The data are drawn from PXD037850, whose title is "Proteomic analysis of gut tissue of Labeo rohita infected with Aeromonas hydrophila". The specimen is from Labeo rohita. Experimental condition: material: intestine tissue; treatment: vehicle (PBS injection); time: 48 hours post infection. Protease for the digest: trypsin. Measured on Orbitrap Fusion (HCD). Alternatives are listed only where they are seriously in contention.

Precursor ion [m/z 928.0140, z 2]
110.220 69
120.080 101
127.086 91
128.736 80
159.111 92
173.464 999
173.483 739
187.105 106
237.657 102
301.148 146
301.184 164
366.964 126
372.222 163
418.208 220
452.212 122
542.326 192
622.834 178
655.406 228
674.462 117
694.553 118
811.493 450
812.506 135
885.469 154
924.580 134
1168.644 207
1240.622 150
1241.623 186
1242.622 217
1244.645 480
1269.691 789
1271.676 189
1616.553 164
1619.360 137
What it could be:
#1 VSVSNVTDEIGVLGIAGPK: firm, 99%
Modifications: none; Theoretical neutral mass: 1854.0098 Da; Precursor error: +1.9 ppm; Share of listed intensity explained: 35%; Protein: Dimethylglycine mitochondrial (ROHU_035421, A0A498MPE4); Protein positions: 616-634; Neutral mass: 1854.013 Da; Stretches of unproven order: V1-S2, V3-V6, D8-E9, G11-V12, G14-I15, G17-K19
Annotated peaks:
* 1269.69 = y13
* 811.49 = y9
* 655.41 = y7
* 1168.64 = y12
* 542.33 = y6
* 301.18 = y3
* 372.22 = y4
* 301.15 = int. VSN
* 924.58 = y10
* 187.11 = b2
* 159.11 = a2